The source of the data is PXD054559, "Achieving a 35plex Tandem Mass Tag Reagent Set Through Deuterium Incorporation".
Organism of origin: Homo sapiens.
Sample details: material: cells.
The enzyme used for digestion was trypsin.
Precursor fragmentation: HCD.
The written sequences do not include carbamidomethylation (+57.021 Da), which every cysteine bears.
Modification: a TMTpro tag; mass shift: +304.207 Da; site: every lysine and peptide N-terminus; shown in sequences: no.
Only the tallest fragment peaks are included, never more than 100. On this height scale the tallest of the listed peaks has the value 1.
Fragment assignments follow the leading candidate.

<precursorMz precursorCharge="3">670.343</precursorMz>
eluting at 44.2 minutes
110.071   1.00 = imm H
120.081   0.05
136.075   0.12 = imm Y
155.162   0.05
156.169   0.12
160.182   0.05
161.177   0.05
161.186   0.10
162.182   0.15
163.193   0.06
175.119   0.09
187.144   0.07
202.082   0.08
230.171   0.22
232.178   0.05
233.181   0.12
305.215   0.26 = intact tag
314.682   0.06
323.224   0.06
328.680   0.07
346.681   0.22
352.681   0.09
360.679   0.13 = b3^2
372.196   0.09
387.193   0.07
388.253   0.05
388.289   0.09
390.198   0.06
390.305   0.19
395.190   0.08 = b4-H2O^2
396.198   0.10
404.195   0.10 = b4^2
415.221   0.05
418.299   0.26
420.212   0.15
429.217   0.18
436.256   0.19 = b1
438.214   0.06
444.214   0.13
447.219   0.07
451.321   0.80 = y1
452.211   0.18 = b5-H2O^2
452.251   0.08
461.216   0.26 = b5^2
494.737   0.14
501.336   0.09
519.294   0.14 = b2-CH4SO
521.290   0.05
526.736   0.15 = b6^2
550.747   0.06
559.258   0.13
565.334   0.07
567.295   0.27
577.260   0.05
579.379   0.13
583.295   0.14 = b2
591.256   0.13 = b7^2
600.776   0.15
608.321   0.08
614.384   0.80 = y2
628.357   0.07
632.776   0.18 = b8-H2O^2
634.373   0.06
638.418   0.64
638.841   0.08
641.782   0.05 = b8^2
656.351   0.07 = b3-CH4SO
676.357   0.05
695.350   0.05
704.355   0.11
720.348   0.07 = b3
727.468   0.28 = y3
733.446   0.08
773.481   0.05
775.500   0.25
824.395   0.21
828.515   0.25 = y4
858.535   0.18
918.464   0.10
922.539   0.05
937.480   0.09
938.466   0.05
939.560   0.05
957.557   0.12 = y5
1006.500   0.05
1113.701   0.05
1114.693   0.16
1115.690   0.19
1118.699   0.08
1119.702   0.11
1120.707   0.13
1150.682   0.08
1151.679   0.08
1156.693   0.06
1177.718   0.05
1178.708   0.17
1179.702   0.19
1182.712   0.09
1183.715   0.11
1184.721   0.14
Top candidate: MM(+15.99)HSNMETLYK (prob. 0.45); M(+15.99)MHSNMETLYK (prob. 0.45); MMHSNM(+15.99)ETLYK (prob. 0.05)
Localization is not certain.
Protein match: Protein diaphanous homolog 1 (DIAPH1, O60610) | Measured neutral mass: 2008.007 Da